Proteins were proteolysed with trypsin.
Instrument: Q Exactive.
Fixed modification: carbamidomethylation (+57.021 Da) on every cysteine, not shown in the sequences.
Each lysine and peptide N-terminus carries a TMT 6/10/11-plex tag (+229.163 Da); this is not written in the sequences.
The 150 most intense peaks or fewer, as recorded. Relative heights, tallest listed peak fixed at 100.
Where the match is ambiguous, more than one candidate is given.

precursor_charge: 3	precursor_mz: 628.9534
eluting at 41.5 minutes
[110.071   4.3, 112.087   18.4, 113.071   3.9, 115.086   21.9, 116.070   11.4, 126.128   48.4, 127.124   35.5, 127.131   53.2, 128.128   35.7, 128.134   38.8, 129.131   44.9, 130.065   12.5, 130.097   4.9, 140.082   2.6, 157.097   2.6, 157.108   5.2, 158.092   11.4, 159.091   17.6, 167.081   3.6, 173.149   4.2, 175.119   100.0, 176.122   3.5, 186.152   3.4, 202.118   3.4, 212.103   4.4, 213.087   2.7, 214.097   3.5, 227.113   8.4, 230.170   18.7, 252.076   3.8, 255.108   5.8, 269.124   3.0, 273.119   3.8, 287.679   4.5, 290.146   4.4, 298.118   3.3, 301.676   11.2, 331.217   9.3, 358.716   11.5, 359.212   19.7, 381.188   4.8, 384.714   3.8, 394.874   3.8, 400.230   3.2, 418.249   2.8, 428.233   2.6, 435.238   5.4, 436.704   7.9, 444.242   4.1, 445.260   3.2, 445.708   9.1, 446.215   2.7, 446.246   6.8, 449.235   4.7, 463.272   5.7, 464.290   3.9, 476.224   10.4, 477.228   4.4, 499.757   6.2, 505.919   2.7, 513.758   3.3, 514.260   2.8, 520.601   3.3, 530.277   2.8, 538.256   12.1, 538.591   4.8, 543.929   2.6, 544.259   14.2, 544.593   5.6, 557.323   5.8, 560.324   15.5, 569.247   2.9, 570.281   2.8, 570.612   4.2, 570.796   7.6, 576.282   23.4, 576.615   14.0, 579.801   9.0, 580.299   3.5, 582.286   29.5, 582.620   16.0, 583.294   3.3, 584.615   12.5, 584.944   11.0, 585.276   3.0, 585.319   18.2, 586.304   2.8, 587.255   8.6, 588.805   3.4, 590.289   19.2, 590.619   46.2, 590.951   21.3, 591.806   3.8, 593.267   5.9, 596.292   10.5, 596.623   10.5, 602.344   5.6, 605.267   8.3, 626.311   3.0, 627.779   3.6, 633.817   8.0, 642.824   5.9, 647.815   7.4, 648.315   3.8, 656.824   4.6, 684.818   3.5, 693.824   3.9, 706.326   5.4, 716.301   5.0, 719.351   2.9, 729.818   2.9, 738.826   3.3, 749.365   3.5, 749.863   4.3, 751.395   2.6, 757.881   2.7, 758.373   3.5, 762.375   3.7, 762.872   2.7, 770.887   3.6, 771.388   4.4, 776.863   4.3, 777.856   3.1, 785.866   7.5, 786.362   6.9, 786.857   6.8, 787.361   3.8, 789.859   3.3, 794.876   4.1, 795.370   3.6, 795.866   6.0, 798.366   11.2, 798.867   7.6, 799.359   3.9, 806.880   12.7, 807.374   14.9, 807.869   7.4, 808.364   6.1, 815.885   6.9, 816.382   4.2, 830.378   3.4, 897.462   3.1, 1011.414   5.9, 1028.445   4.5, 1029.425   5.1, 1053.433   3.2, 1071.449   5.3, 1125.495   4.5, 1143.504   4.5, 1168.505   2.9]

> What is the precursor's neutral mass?
1883.838 Da; that is (m/z − 1.00728) times 3.

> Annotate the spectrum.
imm R-NH3 112.087
reporter ion 126.128
reporter ion 127.124
reporter ion 127.131
reporter ion 128.128
reporter ion 128.134
reporter ion 129.131
y1-H2O 157.108
y1-NH3 158.092
imm W 159.091
y1 175.119
y1 M+1 176.122
cleaved tag 230.170
y2-NH3 273.119
y2 290.146
b3++ 301.676
a1 331.217
b1 359.212
y5++ 381.188
b5-H3PO4++ 384.714
a2 418.249
b2-H2O 428.233
y6-H2O++ 436.704
y6++ 445.708
b2 446.246
b6-H3PO4++ 449.235
y3 476.224
y3 M+1 477.228
b7-H3PO4++ 513.758
b7-H3PO4++ M+1 514.260
b3-NH3 585.319
y4-H2O 587.255
b8-H3PO4++ 591.806
y9-H3PO4++ 593.267
precursor-H3PO4+++ 596.292
precursor-H3PO4+++ M+1 596.623
b3 602.344
y4 605.267
b10-H3PO4++ 749.365
b10-H3PO4++ M+1 749.863
b11-H3PO4++ 806.880
b6-H3PO4 897.462

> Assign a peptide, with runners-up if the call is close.
ESRPS(ph)EEREWDR
Confidence in the match: almost certain